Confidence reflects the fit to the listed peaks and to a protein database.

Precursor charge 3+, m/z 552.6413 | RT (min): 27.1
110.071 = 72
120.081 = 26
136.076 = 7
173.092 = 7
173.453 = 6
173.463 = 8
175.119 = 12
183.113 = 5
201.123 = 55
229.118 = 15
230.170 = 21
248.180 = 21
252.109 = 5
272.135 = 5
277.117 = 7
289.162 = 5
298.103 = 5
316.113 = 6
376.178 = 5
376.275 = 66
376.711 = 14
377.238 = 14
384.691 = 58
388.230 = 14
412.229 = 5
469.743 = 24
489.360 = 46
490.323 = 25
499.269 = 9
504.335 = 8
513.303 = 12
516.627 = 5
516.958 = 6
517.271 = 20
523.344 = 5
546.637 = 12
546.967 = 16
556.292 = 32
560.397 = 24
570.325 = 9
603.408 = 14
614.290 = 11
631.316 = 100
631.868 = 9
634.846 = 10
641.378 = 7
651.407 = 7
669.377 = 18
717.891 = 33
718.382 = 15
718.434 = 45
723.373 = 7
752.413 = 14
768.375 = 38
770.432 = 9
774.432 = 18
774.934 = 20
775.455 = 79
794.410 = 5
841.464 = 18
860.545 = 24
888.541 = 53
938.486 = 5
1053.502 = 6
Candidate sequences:
#1 [TMT6plex]-FLLDGLHNEVNR (99%)
Modified residues: a TMT 6/10/11-plex tag on the N-terminus
Elemental formula: C71[13C]4H119N20[15N]O21
Precursor error: +1.6 ppm
Bond coverage: 11 of 11
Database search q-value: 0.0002
Protein: Ubiquitin carboxyl-terminal hydrolase 2 (USP2, O75604)
Residues: 364-375
Neutral mass: 1654.902 Da
Peak identities:
| m/z | ion |
|---|---|
| 110.071 | immonium H |
| 120.081 | immonium F |
| 175.119 | y(1)+ |
| 201.123 | internal LD-CO |
| 229.118 | internal LD |
| 230.170 | intact tag |
| 252.109 | internal HN |
| 272.135 | y(2)-NH3+ |
| 289.162 | y(2)+ |
| 376.178 | y(6)-NH3++ |
| 377.238 | b(1)+ |
| 384.691 | y(6)++ |
| 388.230 | y(3)+ |
| 469.743 | y(8)++ |
| 490.323 | b(2)+ |
| 513.303 | b(7)++ |
| 517.271 | y(4)+ |
| 546.637 | parent-H2O+++ |
| 546.967 | parent-NH3+++ |
| 570.325 | b(8)++ |
| 603.408 | b(3)+ |
| 614.290 | y(5)-NH3+ |
| 631.316 | y(5)+ |
| 634.846 | b(9)++ |
| 718.434 | b(4)+ |
| 768.375 | y(6)+ |
| 775.455 | b(5)+ |
| 860.545 | a(6)+ |
| 888.541 | b(6)+ |
| 938.486 | y(8)+ |
| 1053.502 | y(9)+ |

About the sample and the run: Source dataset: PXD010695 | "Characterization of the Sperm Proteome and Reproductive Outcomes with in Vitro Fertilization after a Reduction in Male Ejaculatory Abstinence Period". Taxonomy: Homo sapiens. Experimental condition: material: sperm from semen; clinical group: normal. Digestion enzyme: trypsin. The instrument in this experiment was Orbitrap Fusion; ions were fragmented by HCD.